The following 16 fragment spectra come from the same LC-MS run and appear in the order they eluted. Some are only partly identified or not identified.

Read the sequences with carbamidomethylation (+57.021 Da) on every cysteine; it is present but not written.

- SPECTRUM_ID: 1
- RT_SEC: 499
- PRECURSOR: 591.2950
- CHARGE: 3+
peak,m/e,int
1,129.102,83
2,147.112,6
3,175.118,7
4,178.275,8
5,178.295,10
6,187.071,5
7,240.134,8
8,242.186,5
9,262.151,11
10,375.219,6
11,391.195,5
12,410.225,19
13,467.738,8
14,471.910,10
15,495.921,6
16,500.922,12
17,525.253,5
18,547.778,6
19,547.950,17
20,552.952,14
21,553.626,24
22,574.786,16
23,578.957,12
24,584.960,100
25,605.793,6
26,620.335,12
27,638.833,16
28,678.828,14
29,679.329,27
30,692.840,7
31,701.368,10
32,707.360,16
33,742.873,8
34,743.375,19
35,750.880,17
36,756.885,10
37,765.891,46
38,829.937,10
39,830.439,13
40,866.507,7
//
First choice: N[+0.9840]GVSHKVDDSSGSIGRR [95%]
Measured neutral mass: 1770.863 Da
Order not fixed by the main ion series: G2-V3, S10-R16
Assigned peaks: y1 175.12 | y8²⁺ 410.23 | y9²⁺ 467.74 | y14³⁺ 500.92 | y10²⁺ 525.25 | y16³⁺ 552.95 | y11²⁺ 574.79 | y12²⁺ 638.83 | y13²⁺ 707.36 | y14²⁺ 750.88

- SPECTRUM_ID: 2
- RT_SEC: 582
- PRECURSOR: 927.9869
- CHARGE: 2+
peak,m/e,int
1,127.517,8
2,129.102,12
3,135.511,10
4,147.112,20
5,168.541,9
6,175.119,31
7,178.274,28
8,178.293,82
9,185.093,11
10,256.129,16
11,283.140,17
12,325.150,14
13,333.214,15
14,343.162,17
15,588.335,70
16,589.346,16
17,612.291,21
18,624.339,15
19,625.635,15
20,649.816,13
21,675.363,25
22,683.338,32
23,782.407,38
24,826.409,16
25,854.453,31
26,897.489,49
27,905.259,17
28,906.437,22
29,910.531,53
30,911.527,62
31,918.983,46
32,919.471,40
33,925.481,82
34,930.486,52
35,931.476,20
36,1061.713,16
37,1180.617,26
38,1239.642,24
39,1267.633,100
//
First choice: TQGR[+14.0157]GGPASVPSASPGTSVK [35%]
Measured neutral mass: 1853.959 Da
Assigned peaks: y1-H2O 129.10 | y1 147.11 | internal-PS 185.09 | internal-PAS 256.13 | internal-GGPA 283.14 | y3 333.21 | internal-PSAS 343.16 | y6 588.34 | y7 675.36 | b9 826.41 | a10 897.49 | parent-H2O²⁺ 918.98 | parent-NH3²⁺ 919.47 | b10 925.48 | y10 930.49 | b13 1180.62 | a14 1239.64 | b14 1267.63

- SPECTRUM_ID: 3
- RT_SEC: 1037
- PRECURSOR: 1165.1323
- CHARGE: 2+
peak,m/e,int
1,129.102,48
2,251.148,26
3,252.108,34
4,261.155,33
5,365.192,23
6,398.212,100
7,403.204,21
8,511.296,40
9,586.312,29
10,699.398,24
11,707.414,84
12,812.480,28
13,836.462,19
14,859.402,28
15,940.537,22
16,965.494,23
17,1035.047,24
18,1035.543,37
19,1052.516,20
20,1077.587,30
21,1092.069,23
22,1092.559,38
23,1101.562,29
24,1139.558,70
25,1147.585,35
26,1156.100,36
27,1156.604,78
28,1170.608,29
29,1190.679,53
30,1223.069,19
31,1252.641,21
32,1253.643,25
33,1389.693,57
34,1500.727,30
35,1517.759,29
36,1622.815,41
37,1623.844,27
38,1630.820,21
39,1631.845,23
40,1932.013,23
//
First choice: ATVKGELIQHISSEEPVLHNK [99%]
Measured neutral mass: 2328.250 Da
Order not fixed by the main ion series: A1-E6, P16-V17
Assigned peaks: y1-H2O 129.10 | internal-HI 251.15 | internal-HN 252.11 | y2 261.16 | internal-LHN 365.19 | y3 398.21 | y4 511.30 | b6 586.31 | b7 699.40 | y6 707.41 | b8 812.48 | y7 836.46 | b9 940.54 | y8 965.49 | b19²⁺ 1035.05 | b19²⁺ 13C 1035.54 | y9 1052.52 | b10 1077.59 | b20²⁺ 1092.07 | y10 1139.56 | parent-H2O²⁺ 1156.10 | parent-NH3²⁺ 1156.60 | b11 1190.68 | y11 1252.64 | y11 13C 1253.64 | y12 1389.69 | y13-NH3 1500.73 | y13 1517.76 | b15 1622.82 | b18 1932.01

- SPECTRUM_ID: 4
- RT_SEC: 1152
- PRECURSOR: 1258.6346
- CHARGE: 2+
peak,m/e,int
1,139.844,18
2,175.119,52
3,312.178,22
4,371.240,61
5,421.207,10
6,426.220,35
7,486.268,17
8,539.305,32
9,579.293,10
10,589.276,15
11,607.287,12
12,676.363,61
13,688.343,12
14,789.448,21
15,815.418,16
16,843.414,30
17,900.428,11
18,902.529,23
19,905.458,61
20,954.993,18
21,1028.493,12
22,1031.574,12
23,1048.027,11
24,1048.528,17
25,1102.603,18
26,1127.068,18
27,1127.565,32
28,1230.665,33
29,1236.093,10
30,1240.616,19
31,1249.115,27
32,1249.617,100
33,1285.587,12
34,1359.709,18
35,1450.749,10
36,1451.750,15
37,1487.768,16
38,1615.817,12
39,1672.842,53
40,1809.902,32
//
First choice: YVGTWVHGQQEGAAELIHLNHR picked at isotope +1 [99%]
Measured neutral mass: 2515.255 Da (M+1 peak)
Order not fixed by the main ion series: Y1-V2, G3-T4, G12-A13
Assigned peaks: y1 175.12 | y2 312.18 | b4 421.21 | y3 426.22 | y4 539.31 | a5 579.29 | b5-H2O 589.28 | b5 607.29 | y5 676.36 | b6-H2O 688.34 | y6 789.45 | a7 815.42 | b7 843.41 | b8 900.43 | y7 902.53 | y16²⁺ 905.46 | y17²⁺ 954.99 | b9 1028.49 | y8 1031.57 | y18²⁺ 1048.03 | y18²⁺ 13C 1048.53 | y9 1102.60 | y20²⁺ 1127.07 | y20²⁺ 13C 1127.57 | y11 1230.67 | parent-H2O²⁺ 1249.12 | parent-NH3²⁺ 1249.62 | b11 1285.59 | y12 1359.71 | y13 1487.77 | y14 1615.82 | y15 1672.84 | y16 1809.90

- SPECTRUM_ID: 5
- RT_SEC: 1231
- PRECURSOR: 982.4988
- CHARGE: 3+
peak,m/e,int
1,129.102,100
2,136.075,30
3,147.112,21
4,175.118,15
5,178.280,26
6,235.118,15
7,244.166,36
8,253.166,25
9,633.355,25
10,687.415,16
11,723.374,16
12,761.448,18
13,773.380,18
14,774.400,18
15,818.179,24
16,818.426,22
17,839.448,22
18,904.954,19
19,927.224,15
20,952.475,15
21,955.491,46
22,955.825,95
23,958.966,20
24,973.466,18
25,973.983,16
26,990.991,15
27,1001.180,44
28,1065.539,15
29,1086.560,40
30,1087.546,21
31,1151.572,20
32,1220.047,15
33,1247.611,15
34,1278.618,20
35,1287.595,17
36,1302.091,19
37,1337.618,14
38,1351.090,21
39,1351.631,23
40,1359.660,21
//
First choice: QLFYKRPDFAQQQAMQQLTFDGKR picked at isotope +1 [30%]; or QLFYKRPDFAQQQAMQQ[+0.9840]LTFDGKR [15%]
The extra dalton could be deamidation or an isotope peak.
Measured neutral mass: 2944.475 Da (M+1 peak)
Assigned peaks, taking the likeliest candidate: imm Y 136.08 | y1 175.12 | y6 723.37 | b16²⁺ 990.99 | y21²⁺ 1278.62

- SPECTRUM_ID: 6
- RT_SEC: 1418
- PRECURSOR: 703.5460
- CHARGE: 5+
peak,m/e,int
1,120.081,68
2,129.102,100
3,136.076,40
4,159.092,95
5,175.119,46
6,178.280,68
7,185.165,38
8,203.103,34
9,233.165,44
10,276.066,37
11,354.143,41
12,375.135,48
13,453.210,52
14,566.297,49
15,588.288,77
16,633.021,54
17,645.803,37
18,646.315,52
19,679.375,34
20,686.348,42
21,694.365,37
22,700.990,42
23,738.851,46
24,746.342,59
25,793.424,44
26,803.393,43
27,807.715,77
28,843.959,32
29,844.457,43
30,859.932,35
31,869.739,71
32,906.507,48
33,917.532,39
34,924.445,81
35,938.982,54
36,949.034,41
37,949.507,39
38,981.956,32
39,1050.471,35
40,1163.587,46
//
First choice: DTHVIINLWALHHDKNEWDQPDRFMPER picked at isotope +1 [99%]
Measured neutral mass: 3512.694 Da (M+1 peak)
Order not fixed by the main ion series: D1-H3, A10-L11, K15-E17, Q20-E27
Assigned peaks: imm F 120.08 | imm W 159.09 | y1 175.12 | b3 354.14 | b4 453.21 | b5 566.30 | y9²⁺ 588.29 | y10²⁺ 645.80 | b6 679.38 | y11²⁺ 738.85 | y17³⁺ 746.34 | b7 793.42 | y19³⁺ 807.72 | y20³⁺ 869.74 | b8 906.51 | y14²⁺ 924.45 | y15²⁺ 981.96 | y16²⁺ 1050.47

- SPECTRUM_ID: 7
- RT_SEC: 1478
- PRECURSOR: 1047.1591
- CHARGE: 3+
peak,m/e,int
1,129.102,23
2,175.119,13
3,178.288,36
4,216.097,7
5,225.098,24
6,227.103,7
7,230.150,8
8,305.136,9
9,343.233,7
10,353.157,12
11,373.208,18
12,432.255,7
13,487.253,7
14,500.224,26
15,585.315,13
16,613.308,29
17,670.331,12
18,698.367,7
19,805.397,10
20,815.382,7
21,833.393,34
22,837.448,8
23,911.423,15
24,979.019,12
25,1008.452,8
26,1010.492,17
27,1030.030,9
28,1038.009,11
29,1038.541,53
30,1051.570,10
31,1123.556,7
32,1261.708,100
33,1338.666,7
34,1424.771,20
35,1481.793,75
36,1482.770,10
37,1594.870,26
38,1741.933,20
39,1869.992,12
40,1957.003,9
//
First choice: TKLEPEPHFDDMVTCSQIVYNFNPEK picked at isotope +1 [90%]
Measured neutral mass: 3138.455 Da (M+1 peak)
Order not fixed by the main ion series: T1-K2, E4-E6, P7-C15, S16-Q17, Y20-F22, P24-K26
Assigned peaks: y1-H2O 129.10 | b2 230.15 | b3 343.23 | y3 373.21 | y4 487.25 | b6 698.37 | y7 911.42 | b17²⁺ 1008.45 | y8 1010.49 | y11 1338.67

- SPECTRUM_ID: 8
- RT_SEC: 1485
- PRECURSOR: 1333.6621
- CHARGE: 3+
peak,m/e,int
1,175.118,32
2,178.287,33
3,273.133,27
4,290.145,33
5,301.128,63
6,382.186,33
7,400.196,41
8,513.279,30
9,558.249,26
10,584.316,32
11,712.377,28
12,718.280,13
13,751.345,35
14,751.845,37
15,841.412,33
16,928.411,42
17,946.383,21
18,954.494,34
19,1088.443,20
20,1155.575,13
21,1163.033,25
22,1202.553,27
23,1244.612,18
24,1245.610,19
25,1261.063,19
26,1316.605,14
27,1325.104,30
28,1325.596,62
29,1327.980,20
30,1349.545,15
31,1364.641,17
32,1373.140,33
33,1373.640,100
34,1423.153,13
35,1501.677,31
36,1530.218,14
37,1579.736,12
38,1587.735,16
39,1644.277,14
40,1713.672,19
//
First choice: VVNQGTLLDDVVPPINPPR[+0.9840]EIDDPSDKKPEEWDDR [20%]; or VVNQGTLLDDVVPPIN[+0.9840]PPREIDDPSDKKPEEWDDR [10%]
Too few site-determining ions to place the modification firmly.
Measured neutral mass: 3997.964 Da
Assigned peaks, taking the likeliest candidate: y1 175.12 | y2 290.15 | y12²⁺ 751.35 | y12²⁺ 13C 751.85 | y7 946.38 | y19²⁺ 1163.03 | y9 1202.55 | y22-NH3²⁺ 1316.61 | y22²⁺ 1325.10 | y22²⁺ 13C 1325.60 | parent-NH3³⁺ 1327.98 | y23-H2O²⁺ 1364.64 | y23²⁺ 1373.64 | y12 1501.68 | y26²⁺ 1530.22 | y27²⁺ 1587.74 | y28²⁺ 1644.28

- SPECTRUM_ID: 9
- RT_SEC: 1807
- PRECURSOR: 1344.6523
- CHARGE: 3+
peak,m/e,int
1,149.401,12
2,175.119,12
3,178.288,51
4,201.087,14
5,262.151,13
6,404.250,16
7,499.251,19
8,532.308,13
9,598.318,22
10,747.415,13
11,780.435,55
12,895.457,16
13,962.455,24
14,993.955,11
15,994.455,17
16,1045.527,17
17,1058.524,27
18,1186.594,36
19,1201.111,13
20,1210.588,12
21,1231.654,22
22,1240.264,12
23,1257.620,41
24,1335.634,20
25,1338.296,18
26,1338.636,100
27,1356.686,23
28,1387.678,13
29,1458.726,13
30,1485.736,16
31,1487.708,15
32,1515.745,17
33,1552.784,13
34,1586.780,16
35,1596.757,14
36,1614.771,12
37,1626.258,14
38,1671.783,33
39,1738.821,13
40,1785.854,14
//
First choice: LDDYAFLYNWDNEPKEDTTLQNLPMKQPFQLSR picked at isotope +2 [55%]
Measured neutral mass: 4030.935 Da (M+2 peak)
Assigned peaks: y1 175.12 | y2 262.15 | y6 747.42 | y10 1231.65 | parent-NH3³⁺ 1338.30 | parent-NH3³⁺ 13C 1338.64 | y23-NH3²⁺ 1356.69 | y26²⁺ 1596.76

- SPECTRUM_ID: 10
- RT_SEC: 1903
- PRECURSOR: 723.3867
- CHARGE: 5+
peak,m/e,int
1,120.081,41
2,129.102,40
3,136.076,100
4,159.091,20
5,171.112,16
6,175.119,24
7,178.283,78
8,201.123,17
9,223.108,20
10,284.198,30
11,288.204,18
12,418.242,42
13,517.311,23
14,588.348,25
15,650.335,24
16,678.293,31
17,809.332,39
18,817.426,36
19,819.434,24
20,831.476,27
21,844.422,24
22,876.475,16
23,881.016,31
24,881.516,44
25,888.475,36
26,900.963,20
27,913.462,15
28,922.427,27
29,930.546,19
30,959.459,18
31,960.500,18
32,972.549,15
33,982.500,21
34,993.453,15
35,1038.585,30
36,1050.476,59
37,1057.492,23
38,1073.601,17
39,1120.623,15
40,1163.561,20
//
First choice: KPPPSKEELLKLTEAVVTDYLNSGNANDAVSGVR picked at isotope +1 [90%]
Measured neutral mass: 3611.897 Da (M+1 peak)
Order not fixed by the main ion series: K1-A15, T18-D19, Y20-A26, N27-D28, S31-V33
Assigned peaks: imm Y 136.08 | y1 175.12 | y4 418.24 | y5 517.31 | y6 588.35 | y8 817.43 | b15²⁺ 831.48 | b16²⁺ 881.02 | b16²⁺ 13C 881.52 | b17²⁺ 930.55 | b18-NH3²⁺ 972.55 | b19²⁺ 1038.59

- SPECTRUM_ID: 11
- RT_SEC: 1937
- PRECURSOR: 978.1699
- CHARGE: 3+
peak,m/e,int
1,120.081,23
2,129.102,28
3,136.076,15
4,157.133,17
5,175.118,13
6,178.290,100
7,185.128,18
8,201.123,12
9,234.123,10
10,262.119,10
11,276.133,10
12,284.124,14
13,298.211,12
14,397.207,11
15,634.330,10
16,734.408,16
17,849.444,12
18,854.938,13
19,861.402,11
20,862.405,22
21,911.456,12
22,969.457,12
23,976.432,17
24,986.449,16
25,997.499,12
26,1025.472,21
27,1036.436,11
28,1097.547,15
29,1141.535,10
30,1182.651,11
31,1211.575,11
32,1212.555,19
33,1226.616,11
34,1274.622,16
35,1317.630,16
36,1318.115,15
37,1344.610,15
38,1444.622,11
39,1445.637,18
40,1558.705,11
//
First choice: ALLSPDGVHKPFDLSEQTFDFLGEIR picked at isotope +1 [60%]
Measured neutral mass: 2931.488 Da (M+1 peak)
Assigned peaks: imm F 120.08 | a2 157.13 | y1 175.12 | b2 185.13 | b3 298.21 | internal-PDGVHK 634.33 | y6 734.41 | y7 849.44 | y9 1097.55 | y23²⁺ 1317.63

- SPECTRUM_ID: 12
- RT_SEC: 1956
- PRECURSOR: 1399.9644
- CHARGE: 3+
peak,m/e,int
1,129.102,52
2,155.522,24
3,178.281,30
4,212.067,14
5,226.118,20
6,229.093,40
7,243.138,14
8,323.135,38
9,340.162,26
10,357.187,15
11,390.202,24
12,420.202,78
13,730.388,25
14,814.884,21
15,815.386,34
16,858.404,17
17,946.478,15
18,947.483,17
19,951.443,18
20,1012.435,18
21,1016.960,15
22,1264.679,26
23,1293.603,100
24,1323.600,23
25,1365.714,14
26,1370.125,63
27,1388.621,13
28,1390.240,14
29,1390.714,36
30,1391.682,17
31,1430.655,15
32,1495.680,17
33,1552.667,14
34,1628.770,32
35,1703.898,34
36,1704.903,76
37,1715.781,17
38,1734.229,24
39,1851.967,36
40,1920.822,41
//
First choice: NNKPLYSFEDN[+0.9840]SDYVYDVMWSPTHPALFACVDGMGR picked at isotope +1 [85%]
Measured neutral mass: 4196.871 Da (M+1 peak)
Order not fixed by the main ion series: P4-Y6, S7-E9, D10-N11, S12-V18, P22-T23, P25-L27, F28-D32, G33-R36
Assigned peaks: b2-NH3 212.07 | b2 229.09 | b3-NH3 340.16 | b3 357.19 | y4 420.20 | b6 730.39 | y15²⁺ 814.88 | y15²⁺ 13C 815.39 | y16²⁺ 858.40 | b8-H2O 946.48 | b8-H2O 13C 947.48 | y17²⁺ 951.44 | y9 1012.44 | y18²⁺ 1016.96 | y12 1293.60 | b11 1323.60 | y13 1430.66 | y27²⁺ 1552.67 | y15 1628.77 | y16 1715.78 | y30²⁺ 1734.23 | y33²⁺ 1920.82

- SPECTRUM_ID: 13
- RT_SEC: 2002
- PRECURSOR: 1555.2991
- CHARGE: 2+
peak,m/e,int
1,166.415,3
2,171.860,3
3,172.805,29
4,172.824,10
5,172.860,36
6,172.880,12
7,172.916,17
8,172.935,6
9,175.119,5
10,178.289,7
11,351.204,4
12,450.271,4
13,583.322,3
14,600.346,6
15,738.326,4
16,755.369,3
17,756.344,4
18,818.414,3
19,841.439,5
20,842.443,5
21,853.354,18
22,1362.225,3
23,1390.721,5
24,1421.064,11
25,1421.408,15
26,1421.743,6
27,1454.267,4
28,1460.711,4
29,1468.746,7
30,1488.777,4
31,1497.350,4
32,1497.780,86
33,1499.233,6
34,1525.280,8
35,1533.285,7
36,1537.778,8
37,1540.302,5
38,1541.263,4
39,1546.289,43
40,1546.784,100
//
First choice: DSQGHGRDLSAAGIGLLAAATQSLSMPASLGR picked at isotope +1 [60%]
Measured neutral mass: 3108.584 Da (M+1 peak)
Assigned peaks: y1 175.12 | y6-NH3 583.32 | y6 600.35 | b7 738.33 | y8 818.41 | b8 853.35 | y31-NH3²⁺ 1488.78 | parent-NH3²⁺ 1546.29 | parent-NH3²⁺ 13C 1546.78

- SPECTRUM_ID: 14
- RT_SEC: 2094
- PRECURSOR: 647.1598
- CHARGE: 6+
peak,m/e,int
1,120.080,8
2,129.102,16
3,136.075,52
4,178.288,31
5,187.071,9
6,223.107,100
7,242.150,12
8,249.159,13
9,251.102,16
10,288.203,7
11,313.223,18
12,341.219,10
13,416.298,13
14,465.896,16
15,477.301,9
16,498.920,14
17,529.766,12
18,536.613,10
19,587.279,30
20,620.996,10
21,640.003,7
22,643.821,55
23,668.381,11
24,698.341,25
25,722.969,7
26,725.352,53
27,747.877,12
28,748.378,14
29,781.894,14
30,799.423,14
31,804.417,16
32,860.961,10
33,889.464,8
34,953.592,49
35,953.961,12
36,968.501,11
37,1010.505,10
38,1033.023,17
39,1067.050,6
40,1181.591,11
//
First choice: SYPSLTTKVEESGEHVILGTGELYLDCVMHDLRK picked at isotope +1 [90%]
Measured neutral mass: 3876.915 Da (M+1 peak)
Order not fixed by the main ion series: S1-Y2, P3-V16, G19-E22, C27-V28, H30-D31, L32-K34
Assigned peaks: y1-H2O 129.10 | imm Y 136.08 | internal-GE 187.07 | a2 223.11 | b2 251.10 | y3 416.30 | y8²⁺ 529.77 | y9²⁺ 587.28 | y10²⁺ 643.82 | y5 668.38 | y11²⁺ 725.35 | y12²⁺ 781.89 | y6 799.42 | y16²⁺ 953.96 | y17²⁺ 1010.51 | y18²⁺ 1067.05

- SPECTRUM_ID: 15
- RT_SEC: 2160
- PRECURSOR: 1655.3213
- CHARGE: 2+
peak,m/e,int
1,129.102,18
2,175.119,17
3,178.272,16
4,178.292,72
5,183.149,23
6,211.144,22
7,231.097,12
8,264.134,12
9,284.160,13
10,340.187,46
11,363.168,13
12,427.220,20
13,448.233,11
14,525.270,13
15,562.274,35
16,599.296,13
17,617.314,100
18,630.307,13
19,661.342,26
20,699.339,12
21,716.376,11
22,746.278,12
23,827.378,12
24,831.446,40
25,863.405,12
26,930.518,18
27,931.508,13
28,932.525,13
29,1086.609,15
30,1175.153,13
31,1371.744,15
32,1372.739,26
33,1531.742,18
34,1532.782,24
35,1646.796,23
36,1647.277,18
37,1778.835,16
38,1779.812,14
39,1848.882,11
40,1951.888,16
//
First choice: STLATSSSQPVWLTAMDCPTSGVVGLVNCLR picked at isotope +2 [90%]
Measured neutral mass: 3308.628 Da (M+2 peak)
Order not fixed by the main ion series: S1-Q9, P10-T14, A15-M16, D17-C18, P19-S21, G22-V23, G25-L26, C29-L30
Assigned peaks: y1 175.12 | b3-H2O 284.16 | y3 448.23 | y4 562.27 | b7-H2O 630.31 | y5 661.34 | y7 831.45 | b9 863.41 | y8 930.52 | y10 1086.61 | y13 1371.74 | y13 13C 1372.74 | y15 1646.80 | y17 1848.88

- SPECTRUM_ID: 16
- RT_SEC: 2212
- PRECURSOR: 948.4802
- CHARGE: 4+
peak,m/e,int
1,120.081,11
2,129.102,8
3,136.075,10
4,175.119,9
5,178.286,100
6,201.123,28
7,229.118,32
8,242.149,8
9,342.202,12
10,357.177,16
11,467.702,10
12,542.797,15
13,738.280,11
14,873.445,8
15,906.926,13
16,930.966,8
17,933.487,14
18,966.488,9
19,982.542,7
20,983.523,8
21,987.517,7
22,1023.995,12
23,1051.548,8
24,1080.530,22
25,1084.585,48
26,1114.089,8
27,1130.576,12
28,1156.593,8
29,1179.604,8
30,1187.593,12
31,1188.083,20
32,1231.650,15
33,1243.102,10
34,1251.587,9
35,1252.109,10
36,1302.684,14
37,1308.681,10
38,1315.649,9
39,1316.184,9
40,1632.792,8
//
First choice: not identified
Measured neutral mass: 3789.892 Da

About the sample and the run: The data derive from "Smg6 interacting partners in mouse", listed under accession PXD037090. Organism: Mus musculus. The sample: material: chromatoid body from testis; genotype: Smg6 germ-cell conditional knockout (Ngn3-Cre); extract: DDX4 immunoprecipitation (chromatoid body isolation). The peptides come from proteins digested with trypsin. Instrument = LTQ Orbitrap Elite; fragmentation = HCD.